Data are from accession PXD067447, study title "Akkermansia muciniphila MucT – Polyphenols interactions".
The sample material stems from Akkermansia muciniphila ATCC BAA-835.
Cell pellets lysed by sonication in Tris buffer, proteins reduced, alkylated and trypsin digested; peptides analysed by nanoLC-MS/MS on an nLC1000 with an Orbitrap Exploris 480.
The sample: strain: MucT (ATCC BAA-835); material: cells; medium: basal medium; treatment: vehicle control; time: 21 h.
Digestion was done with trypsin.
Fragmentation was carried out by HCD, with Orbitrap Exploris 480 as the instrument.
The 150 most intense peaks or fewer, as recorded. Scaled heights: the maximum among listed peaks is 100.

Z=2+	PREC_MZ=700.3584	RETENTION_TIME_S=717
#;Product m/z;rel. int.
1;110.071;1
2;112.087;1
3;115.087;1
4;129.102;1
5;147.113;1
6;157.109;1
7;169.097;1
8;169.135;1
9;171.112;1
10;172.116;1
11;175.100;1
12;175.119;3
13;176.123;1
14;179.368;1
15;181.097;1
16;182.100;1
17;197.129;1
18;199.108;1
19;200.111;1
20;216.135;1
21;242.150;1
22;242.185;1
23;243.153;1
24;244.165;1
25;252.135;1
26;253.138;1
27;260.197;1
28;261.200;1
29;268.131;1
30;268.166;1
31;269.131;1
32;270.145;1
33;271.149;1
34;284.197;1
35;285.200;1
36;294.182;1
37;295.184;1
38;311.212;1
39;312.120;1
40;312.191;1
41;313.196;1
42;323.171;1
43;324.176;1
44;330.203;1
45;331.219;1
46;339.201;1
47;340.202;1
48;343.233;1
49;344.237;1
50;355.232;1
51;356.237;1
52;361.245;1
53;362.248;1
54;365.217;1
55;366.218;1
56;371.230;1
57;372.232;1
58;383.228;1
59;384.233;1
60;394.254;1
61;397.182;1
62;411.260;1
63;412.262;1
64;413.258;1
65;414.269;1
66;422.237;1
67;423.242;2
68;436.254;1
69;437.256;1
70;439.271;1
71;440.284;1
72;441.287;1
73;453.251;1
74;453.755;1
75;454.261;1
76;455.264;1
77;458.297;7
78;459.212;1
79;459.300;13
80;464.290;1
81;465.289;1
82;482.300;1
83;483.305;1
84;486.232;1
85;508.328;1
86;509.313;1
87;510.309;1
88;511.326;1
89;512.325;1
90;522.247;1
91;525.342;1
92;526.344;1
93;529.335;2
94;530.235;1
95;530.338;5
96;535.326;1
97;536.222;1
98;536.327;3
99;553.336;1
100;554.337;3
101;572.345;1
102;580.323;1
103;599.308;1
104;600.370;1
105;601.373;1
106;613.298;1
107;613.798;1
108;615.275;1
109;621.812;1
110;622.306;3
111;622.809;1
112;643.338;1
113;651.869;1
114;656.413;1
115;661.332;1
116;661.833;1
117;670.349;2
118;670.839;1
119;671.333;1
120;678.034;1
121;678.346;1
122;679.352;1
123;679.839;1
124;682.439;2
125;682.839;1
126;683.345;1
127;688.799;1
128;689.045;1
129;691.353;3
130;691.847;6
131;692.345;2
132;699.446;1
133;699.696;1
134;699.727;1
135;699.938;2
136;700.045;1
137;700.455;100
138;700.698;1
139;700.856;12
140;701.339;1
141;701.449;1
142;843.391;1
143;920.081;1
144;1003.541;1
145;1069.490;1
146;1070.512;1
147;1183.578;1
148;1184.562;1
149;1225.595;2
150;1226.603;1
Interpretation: (-17.03)-QERPVSYPERR
Chance of being right: 0.80
Precursor neutral mass: 1398.702 Da
Explained peaks:
y1: 175.119
y2: 331.219
y8: 1003.541
y9++: 580.323
b3: 397.182
b7: 843.391
b9: 1069.490
b10: 1225.595
b10++: 613.298
y1-H2O: 157.109
precursor-H2O++: 691.353
precursor-NH3++: 691.847
immonium R-NH3: 112.087
y1 M+1: 176.123
b10++ M+1: 613.798
precursor-NH3++ M+1: 692.345
b10 M+1: 1226.603